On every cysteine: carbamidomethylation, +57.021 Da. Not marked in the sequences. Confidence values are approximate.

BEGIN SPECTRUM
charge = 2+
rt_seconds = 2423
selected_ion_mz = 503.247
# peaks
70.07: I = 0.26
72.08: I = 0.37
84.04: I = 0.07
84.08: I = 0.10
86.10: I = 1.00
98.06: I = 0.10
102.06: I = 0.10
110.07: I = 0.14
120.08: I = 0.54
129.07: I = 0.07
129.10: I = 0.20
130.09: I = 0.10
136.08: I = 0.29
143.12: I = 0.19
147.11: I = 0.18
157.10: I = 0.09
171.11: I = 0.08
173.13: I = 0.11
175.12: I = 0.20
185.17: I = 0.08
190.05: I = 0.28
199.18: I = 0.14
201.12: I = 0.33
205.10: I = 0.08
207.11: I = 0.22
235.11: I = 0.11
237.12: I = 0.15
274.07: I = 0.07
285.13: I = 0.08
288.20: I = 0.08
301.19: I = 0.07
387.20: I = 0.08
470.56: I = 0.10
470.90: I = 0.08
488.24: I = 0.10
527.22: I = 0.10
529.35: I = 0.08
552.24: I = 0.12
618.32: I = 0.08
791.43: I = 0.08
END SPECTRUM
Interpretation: (+42.01)-M(+15.99)VDGAVLDK
Conf.: tentative
Measured neutral mass: 1004.479 Da
Peak labels:
y1 147.11
b1 190.05
y1-H2O 129.10
y1-NH3 130.09
Imm-V 72.08
Imm-K-NH3 84.08
Imm-L/I 86.10

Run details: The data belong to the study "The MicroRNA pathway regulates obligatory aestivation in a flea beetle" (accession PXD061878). The origin of the sample is Psylliodes chrysocephalus. Sample details: material: whole body, adult females (pool of 4). The protease here was trypsin. Instrument: Q Exactive; fragmentation: HCD.